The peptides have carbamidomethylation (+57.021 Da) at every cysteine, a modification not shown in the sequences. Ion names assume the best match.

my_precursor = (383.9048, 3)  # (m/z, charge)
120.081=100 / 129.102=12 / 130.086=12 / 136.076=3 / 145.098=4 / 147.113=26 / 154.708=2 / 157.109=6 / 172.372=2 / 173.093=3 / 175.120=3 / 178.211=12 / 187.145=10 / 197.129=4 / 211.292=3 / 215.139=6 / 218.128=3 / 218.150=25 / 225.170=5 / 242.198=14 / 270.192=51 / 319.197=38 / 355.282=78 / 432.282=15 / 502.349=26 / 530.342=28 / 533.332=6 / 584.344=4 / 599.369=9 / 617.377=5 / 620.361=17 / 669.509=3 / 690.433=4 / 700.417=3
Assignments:
* 147.11 = y1
* 218.15 = y2
* 319.20 = y3
* 432.28 = y4
* 533.33 = y5
* 620.36 = y6
* 270.19 = b2
* 530.34 = b4
* 617.38 = b5
* 129.10 = y1-H2O
* 130.09 = y1-NH3
* 599.37 = b5-H2O
* 700.42 = b6-H2O
* 242.20 = a2
* 355.28 = a3
* 502.35 = a4
* 145.10 = internal-TA-CO
* 173.09 = internal-TA
* 187.15 = internal-TI-CO
* 197.13 = internal-TI-H2O
* 215.14 = internal-TI
* 120.08 = Imm-F
Plausible peptides:
1. RLIFSTITAK - very high, 99%
Modifications: none
Elemental formula: C53H92N14O14
Calculated monoisotopic mass: 1148.6917 Da
Mass error: +0.7 ppm
Matched intensity: 91%
Backbone bonds with an ion: 7 of 9

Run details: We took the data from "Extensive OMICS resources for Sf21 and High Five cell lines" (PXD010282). The study covers Spodoptera frugiperda and Trichoplusia ni. Recorded for this sample: strain: High Five; material: cells; extract: tryptic peptides, high pH reversed-phase prefractionated; method: MaxQuant Andromeda peak list, HCD FTMS. Proteolysis was carried out with trypsin. The software merged each recognised isotope cluster into one peak at charge 1.